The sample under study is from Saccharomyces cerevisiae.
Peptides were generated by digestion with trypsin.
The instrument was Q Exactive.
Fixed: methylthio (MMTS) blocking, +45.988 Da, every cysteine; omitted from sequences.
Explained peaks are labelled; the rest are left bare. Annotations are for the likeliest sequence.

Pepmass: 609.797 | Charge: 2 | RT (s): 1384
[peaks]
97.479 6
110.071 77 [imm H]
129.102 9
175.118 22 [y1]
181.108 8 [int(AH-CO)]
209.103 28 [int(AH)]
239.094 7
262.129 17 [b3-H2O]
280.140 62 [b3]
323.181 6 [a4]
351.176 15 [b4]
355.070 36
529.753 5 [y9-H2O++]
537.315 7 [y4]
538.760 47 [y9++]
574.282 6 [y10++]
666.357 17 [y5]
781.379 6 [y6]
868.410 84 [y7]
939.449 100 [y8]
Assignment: AAHASDESFKR
Certainty: confident
Next best: none close
Theoretical neutral mass: 1217.5789 Da | Bonds covered: 8 of 10 | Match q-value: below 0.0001 | Protein: Tricalbin-1 (TCB1, Q12466) | Precursor neutral mass: 1217.579 Da | Order not shown by the fragments: S8-K10